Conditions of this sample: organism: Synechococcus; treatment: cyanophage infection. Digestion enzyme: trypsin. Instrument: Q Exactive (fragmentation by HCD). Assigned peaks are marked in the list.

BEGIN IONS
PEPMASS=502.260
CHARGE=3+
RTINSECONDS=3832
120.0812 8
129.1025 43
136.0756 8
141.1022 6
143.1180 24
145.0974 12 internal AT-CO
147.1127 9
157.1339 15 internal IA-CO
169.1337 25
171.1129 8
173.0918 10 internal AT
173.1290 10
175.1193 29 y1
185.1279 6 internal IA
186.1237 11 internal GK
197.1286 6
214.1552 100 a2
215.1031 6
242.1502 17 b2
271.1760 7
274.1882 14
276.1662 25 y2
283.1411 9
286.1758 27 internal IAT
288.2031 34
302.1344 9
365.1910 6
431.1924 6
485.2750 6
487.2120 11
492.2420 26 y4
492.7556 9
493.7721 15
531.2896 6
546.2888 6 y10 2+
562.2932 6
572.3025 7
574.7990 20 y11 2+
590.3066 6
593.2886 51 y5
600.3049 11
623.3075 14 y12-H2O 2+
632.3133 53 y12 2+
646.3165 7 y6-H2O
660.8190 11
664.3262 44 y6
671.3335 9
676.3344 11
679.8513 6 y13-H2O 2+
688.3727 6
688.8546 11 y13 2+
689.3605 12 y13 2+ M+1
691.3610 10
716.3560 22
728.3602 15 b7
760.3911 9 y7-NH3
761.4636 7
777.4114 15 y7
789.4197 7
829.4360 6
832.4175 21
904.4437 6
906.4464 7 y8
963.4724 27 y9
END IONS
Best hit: (cam)-AIDGKGEIATSETR
Match confidence: likely